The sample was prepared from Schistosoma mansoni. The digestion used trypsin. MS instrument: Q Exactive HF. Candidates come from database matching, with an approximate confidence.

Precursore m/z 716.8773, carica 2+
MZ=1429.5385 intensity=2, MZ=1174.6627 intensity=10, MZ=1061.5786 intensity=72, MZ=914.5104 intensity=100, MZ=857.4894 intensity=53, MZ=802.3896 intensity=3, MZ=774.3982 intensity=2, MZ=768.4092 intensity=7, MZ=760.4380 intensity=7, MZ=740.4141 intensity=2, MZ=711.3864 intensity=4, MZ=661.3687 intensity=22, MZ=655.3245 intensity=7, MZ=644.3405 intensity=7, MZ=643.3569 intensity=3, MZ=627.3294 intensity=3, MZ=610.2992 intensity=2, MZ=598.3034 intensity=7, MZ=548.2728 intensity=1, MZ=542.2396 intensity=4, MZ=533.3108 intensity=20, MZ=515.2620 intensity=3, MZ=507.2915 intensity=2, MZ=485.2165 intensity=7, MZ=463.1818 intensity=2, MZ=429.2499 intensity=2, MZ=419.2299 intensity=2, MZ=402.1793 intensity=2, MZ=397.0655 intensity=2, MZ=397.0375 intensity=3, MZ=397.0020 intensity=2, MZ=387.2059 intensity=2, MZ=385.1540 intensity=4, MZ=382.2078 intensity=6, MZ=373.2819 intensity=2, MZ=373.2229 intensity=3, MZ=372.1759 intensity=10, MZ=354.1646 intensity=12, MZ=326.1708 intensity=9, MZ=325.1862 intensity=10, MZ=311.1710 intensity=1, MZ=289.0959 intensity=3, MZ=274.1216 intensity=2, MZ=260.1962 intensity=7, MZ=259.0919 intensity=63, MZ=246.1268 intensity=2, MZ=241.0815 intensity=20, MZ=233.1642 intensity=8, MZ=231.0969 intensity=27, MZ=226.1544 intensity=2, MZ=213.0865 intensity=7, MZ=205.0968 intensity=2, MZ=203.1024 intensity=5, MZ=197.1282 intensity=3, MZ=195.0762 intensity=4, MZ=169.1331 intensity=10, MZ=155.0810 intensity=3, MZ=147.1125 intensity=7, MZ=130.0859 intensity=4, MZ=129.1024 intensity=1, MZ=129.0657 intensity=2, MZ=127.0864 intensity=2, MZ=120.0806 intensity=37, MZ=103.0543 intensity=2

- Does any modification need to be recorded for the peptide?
  Yes. What should be reported: carbamidomethylation on C9.

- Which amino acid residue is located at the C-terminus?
  Lysine, symbol K.

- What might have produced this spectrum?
    EEIFGPVQC[Carbamidomethyl]ILK (confident, 99%)

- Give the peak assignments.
  914.5104 (y8), 1061.5786 (y9), 259.0919 (b2), 857.4894 (y7), 120.0806 (F immonium), 231.0969 (a2), 661.3687 (y5), 241.0815 (b2-H2O), 533.3108 (y4), 354.1646 (b3-H2O), 169.1331 (int(PV-CO)), 325.1862 (int(PVQ)), 372.1759 (b3), 1174.6627 (y10), 760.4380 (y6), 644.3405 (y5-NH3), 598.3034 (int(PVQC[Carbamidomethyl]I)), 260.1962 (y2), 485.2165 (int(PVQC[Carbamidomethyl])), 147.1125 (y1), 382.2078 (int(GPVQ)), 711.3864 (int(PVQC[Carbamidomethyl]IL)), 130.0859 (y1-NH3), 197.1282 (int(PV)), 643.3569 (y11-H2O 2+), 515.2620 (int(QC[Carbamidomethyl]IL)), 289.0959 (int(QC[Carbamidomethyl])), 155.0810 (int(GP)), 402.1793 (int(QC[Carbamidomethyl]I)), 429.2499 (y7 2+), 373.2819 (y3), 246.1268 (int(C[Carbamidomethyl]I-CO)), 205.0968 (int(FG)), 127.0864 (int(GP-CO)), 387.2059 (int(C[Carbamidomethyl]IL)), 274.1216 (int(C[Carbamidomethyl]I)), 129.1024 (y1-H2O)

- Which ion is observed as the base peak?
  Identity of m/z 914.5104: y8 - the last 8 residues (GPVQCILK), charge 1+.

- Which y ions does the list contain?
  y1, y2, y3, y4, y5, y6, y7, y8, y9 and y10.

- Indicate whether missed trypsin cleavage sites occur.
  No site was missed.

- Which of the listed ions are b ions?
  b2 and b3.